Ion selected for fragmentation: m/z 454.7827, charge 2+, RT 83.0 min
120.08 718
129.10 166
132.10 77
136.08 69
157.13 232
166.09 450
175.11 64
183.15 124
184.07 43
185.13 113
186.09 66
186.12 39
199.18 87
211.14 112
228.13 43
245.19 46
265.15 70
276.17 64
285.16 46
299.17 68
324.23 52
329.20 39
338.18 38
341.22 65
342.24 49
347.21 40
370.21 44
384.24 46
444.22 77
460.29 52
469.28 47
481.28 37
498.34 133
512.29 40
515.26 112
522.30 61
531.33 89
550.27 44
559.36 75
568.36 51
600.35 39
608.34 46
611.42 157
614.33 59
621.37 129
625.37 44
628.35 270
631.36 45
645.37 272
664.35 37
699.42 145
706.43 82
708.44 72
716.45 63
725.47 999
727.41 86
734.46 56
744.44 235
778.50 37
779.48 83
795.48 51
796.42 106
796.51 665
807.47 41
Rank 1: ALSHLVLGV (highly likely)
Mods: none | Monoisotopic mass: 907.5491 Da | Mass error: +1.9 ppm | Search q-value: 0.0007
Marked peaks:
y2 175.11
b2 185.13
b5 522.30
b6 621.37
b7 734.46
y7-H2O 706.43
b7-H2O 716.45
a2 157.13
Likely co-fragmented peptide: LANLRPLL [z=2] - y1 132.10, y2 245.19, b3 299.17, y3 342.24, y4 498.34, b5 568.36, y5 611.42, y6 725.47, y7 796.51

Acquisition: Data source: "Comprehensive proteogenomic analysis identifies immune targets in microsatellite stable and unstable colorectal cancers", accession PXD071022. Species: Homo sapiens. Sample conditions: material: primary tumor tissue (colon); clinical group: colorectal adenocarcinoma; extract: HLA class I peptides (W6/32 immunoprecipitation). Undigested sample; no protease applied. The spectra were recorded on Orbitrap Ascend.